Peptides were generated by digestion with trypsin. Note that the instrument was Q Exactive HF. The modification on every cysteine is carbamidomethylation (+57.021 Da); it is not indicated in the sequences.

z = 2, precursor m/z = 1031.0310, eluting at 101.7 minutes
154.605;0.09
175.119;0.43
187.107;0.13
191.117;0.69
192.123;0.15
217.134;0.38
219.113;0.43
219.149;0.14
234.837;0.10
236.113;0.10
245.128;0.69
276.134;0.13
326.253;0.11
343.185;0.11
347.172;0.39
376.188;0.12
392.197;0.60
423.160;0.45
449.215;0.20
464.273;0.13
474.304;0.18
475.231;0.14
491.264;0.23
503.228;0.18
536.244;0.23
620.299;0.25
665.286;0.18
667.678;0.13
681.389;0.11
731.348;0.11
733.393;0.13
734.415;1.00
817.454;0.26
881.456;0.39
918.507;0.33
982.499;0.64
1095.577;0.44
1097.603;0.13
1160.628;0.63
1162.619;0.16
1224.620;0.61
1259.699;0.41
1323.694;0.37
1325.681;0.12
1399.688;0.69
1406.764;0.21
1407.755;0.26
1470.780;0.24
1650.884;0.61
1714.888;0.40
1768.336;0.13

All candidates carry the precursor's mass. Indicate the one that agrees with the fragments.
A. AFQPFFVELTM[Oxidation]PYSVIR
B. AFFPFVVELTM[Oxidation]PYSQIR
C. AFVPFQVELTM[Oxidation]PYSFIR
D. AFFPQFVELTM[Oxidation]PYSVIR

The answer is A. In terms of matched b and y ions, the counts are 12 for A, 2 for B, 2 for C and 10 for D.

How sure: 99%
Fragment matches: 734.415 (y6), 245.128 (int(PF)), 191.117 (a2), 982.499 (y8), 1160.628 (y10-CH4SO), 1224.620 (y10), 1650.884 (y14-CH4SO), 392.197 (int(PFF)), 1095.577 (y9), 219.113 (b2), 175.119 (y1), 1259.699 (y11-CH4SO), 1714.888 (y14), 881.456 (y7), 347.172 (b3), 217.134 (int(PF-CO)), 1323.694 (y11), 918.507 (y8-CH4SO), 817.454 (y7-CH4SO), 1470.780 (y12), 491.264 (int(PFFV)), 1406.764 (y12-CH4SO), 474.304 (y4), 192.123 (a2 isotope), 187.107 (int(SV)), 276.134 (int(FQ)), 733.393 (int(PFFVEL)), 376.188 (int(FVE))